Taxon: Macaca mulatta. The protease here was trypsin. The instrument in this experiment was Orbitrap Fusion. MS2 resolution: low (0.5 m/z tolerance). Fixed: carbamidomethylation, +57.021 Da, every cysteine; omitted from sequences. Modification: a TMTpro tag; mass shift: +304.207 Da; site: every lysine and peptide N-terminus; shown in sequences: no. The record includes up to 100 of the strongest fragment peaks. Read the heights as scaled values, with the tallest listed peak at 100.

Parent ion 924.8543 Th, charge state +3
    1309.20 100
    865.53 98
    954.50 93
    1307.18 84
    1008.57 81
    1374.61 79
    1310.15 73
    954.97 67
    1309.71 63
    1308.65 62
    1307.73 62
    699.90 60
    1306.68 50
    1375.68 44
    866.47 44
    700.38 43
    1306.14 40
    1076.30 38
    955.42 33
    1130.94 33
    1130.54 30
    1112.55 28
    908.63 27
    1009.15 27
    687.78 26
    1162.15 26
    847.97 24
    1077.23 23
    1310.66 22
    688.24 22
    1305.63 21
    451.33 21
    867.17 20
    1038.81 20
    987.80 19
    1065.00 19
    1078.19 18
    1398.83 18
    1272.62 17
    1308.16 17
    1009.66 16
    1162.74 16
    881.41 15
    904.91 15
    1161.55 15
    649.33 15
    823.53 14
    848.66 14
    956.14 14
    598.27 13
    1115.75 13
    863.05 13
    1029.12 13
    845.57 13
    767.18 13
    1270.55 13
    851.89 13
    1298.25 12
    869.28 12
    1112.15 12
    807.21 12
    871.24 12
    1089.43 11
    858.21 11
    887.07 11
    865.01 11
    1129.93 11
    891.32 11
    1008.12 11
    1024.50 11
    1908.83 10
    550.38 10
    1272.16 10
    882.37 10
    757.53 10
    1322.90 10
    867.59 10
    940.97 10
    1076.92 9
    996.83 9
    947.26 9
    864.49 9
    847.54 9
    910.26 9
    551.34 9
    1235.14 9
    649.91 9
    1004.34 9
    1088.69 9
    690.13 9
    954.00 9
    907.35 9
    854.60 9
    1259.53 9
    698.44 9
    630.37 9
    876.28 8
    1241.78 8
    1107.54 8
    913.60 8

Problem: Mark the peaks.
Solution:
y1+ 451.33
y2+ 550.38
y5+ 865.53
y7+ 1398.83
y7++ 699.90
y8++ 757.53
b2+ 598.27
b4+ 823.53
b6+ 1130.54
b7+ 1259.53
b7++ 630.37
b8+ 1374.61
b8++ 687.78
b10++ 954.50
b12++ 1038.81
b13++ 1112.15
b14++ 1161.55
y5-H2O+ 847.54
y5+ isotope 866.47
b8+ isotope 1375.68

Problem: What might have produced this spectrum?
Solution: HRPQCFEDTKPAFVK
Match probability: 0.99

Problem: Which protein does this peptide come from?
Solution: Carboxylic ester hydrolase (CES5A, F7AIM4), residues 465 to 479; the same sequence is also encoded elsewhere (other genes: 1).

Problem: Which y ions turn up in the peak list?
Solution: y1, y2, y5, y7 and y8.